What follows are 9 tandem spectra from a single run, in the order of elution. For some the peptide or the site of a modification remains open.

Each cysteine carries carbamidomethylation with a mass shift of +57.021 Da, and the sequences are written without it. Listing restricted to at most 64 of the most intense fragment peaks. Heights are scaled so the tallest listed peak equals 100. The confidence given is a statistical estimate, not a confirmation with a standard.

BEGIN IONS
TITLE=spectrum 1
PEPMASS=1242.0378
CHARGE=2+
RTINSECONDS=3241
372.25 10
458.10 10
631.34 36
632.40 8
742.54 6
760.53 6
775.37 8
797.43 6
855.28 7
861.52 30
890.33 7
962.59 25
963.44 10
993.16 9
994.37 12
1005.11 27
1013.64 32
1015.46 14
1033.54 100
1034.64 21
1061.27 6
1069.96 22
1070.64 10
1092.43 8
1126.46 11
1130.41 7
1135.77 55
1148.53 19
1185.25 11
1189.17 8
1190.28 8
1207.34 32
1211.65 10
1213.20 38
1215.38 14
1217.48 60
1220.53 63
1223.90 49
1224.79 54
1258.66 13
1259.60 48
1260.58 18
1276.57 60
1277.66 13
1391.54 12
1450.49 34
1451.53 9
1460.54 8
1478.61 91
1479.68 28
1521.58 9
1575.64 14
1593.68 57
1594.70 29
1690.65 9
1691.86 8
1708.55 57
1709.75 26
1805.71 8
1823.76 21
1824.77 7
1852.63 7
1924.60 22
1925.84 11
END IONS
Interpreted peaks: 372.25 y3; 631.34 y6; 760.53 y7; 861.52 y8; 962.59 y9; 1033.54 y10; 1148.53 y11; 1276.57 y12; 1391.54 y13; 1478.61 y14; 1593.68 y15; 797.43 y15^2; 1708.55 y16; 855.28 y16^2; 1823.76 y17; 1013.64 y19^2; 1069.96 y20^2; 1135.77 y21^2; 1185.25 y22^2; 458.10 b4; 775.37 b7; 890.33 b8; 1092.43 b10; 1207.34 b11; 1450.49 b13; 1521.58 b14; 1852.63 b17; 1015.46 y10-18; 1130.41 y11-18; 1258.66 y12-18; 1460.54 y14-18; 1575.64 y15-18; 1690.65 y16-18; 1805.71 y17-18; 1126.46 y21-18^2; 963.44 y9 13C; 1034.64 y10 13C; 1277.66 y12 13C; 1451.53 b13 13C; 1479.68 y14 13C; 1594.70 y15 13C; 1709.75 y16 13C
Leading candidate: NVMITTDDDSDQDATTESGDKPK [0.99]

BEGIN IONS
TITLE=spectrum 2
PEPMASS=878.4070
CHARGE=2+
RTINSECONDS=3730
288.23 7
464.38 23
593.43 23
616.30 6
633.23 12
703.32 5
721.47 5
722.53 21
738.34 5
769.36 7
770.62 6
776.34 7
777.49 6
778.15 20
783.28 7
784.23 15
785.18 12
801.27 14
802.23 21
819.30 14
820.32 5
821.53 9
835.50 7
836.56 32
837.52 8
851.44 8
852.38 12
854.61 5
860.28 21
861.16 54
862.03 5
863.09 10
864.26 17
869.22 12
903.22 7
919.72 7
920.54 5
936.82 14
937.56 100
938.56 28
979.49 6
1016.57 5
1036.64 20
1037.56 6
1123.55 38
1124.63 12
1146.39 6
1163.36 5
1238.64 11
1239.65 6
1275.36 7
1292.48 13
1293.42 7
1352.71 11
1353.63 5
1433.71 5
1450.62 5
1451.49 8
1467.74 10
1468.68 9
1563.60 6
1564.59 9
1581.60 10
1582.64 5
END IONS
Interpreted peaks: nothing assigned
Leading candidate: unassigned

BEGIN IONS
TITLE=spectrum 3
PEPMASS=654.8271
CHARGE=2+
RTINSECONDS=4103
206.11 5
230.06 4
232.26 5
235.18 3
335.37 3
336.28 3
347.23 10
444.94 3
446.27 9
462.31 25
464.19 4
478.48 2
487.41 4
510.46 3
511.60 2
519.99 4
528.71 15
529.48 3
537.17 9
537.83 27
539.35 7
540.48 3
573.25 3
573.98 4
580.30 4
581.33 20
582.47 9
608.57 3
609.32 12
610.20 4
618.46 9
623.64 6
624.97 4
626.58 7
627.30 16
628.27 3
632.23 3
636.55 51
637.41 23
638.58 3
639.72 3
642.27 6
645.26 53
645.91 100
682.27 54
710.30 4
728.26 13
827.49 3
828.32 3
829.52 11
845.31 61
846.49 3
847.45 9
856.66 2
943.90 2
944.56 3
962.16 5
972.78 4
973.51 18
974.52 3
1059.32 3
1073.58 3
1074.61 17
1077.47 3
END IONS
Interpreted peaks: nothing assigned
Leading candidate: not identified

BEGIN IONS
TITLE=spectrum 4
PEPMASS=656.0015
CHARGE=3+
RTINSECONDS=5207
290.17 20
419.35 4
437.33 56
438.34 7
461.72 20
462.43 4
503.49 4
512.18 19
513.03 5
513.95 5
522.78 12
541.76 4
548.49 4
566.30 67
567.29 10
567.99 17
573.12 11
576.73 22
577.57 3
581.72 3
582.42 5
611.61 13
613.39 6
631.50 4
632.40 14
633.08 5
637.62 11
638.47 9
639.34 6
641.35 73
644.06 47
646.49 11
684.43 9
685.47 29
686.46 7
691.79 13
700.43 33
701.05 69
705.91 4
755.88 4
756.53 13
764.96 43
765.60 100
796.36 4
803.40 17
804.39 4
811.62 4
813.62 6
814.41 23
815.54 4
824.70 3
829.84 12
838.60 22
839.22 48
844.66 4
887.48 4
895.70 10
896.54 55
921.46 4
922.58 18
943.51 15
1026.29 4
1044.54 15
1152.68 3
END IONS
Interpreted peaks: nothing assigned
Leading candidate: none found

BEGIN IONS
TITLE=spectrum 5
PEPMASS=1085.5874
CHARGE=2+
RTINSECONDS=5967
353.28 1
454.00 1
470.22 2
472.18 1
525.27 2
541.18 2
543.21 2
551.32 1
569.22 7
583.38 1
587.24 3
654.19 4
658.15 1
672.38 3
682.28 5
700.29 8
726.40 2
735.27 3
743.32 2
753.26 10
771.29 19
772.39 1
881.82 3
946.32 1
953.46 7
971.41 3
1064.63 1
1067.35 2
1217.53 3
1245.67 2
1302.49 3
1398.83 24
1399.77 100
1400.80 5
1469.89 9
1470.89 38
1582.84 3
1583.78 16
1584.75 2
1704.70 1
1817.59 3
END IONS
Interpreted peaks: nothing assigned
Leading candidate: unassigned

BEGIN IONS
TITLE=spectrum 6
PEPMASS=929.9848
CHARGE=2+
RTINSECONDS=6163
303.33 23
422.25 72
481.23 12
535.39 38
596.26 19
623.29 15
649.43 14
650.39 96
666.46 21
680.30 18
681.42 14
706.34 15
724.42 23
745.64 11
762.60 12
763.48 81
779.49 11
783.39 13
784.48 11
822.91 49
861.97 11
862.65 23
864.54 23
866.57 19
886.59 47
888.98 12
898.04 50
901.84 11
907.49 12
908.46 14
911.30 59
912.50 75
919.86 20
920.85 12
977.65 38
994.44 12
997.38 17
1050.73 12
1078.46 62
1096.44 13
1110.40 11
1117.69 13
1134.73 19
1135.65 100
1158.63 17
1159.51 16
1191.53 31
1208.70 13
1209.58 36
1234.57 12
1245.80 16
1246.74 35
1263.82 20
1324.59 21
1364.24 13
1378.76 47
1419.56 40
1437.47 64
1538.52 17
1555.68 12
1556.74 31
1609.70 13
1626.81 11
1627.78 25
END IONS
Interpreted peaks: nothing assigned
Leading candidate: not identified

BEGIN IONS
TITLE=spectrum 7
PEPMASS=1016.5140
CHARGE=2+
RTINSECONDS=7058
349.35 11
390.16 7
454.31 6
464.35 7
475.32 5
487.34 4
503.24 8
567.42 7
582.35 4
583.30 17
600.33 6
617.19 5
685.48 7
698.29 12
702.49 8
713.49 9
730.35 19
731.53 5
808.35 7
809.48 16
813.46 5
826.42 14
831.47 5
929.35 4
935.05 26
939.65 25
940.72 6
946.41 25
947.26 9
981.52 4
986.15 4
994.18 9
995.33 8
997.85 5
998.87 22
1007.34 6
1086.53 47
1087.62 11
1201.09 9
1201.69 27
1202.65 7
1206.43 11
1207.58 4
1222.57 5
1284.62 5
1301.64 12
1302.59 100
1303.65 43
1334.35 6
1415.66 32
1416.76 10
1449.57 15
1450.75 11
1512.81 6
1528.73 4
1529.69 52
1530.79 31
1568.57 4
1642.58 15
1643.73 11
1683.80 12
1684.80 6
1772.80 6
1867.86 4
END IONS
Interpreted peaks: 349.35 y3; 1206.43 y12; 487.34 b5; 713.49 b7; 826.42 b8; 1284.62 b13; 1683.80 b17; 503.24 y5-18; 617.19 y6-17; 730.35 y7-18; 831.47 y8-18; 946.41 y9-17; 1301.64 y13-18; 1302.59 y13-17; 1528.73 y15-17; 567.42 b6-17; 808.35 b8-18; 809.48 b8-17; 1867.86 b19-18; 685.48 a7; 731.53 y7-18 13C; 947.26 y9-17 13C; 1207.58 y12 13C; 1303.65 y13-17 13C; 1684.80 b17 13C
Leading candidate: ASNTLPELSGVNTNIATSDK [0.45]

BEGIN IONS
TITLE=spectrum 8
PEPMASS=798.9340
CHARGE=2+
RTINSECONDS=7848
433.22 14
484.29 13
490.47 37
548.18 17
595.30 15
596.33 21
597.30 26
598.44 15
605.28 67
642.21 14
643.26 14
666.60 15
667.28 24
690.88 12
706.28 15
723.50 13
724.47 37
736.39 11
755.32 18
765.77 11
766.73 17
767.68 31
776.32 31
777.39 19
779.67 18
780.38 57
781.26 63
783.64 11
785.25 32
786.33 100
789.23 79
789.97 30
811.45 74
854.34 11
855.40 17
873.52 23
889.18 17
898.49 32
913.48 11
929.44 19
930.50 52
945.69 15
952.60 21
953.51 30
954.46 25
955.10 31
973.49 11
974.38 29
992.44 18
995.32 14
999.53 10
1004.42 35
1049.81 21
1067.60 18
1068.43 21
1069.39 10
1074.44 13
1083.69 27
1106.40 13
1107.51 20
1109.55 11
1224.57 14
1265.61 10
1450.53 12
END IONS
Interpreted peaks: nothing assigned
Leading candidate: unknown

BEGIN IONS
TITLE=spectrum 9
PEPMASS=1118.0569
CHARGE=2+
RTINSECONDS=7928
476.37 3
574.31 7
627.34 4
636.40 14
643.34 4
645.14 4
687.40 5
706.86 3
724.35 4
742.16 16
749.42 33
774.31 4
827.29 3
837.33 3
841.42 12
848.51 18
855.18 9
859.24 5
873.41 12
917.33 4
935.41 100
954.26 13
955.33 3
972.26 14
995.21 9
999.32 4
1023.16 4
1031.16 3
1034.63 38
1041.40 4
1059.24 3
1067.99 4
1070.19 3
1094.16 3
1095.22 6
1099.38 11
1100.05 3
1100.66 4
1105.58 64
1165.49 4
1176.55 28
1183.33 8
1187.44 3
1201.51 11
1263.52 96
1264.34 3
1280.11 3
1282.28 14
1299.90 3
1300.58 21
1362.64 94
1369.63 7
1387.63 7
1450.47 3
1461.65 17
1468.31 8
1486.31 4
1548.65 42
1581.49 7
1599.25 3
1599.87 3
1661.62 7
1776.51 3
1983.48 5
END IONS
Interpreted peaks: 476.37 y4; 636.40 y5; 749.42 y6; 848.51 y7; 935.41 y8; 1034.63 y9; 1105.58 y10; 1176.55 y11; 1263.52 y12; 1362.64 y13; 1461.65 y14; 1548.65 y15; 574.31 b5; 687.40 b6; 774.31 b7; 873.41 b8; 972.26 b9; 1059.24 b10; 1201.51 b12; 1300.58 b13; 1387.63 b14; 1599.87 b16; 917.33 y8-18; 995.21 y19-18^2; 855.18 b8-18; 954.26 b9-18; 1041.40 b10-18; 1369.63 b14-18; 955.33 b9-18 13C; 1264.34 y12 13C
Leading candidate: LDDDDISVVSAAVSVICELSK [0.99]

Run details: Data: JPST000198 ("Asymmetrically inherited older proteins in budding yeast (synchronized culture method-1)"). This one is from Saccharomyces cerevisiae. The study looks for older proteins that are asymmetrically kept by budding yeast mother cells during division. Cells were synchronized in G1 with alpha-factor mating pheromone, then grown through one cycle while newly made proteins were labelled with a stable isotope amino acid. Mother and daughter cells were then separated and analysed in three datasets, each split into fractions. The sample: material: daughter cells; treatment: alpha-factor synchronization; time: one cell cycle after G1 release; fraction: fraction 1. Digestion of the proteins employed trypsin. The instrument in this experiment was LTQ Orbitrap. Fragments were measured at unit resolution, so match them within 0.5 m/z.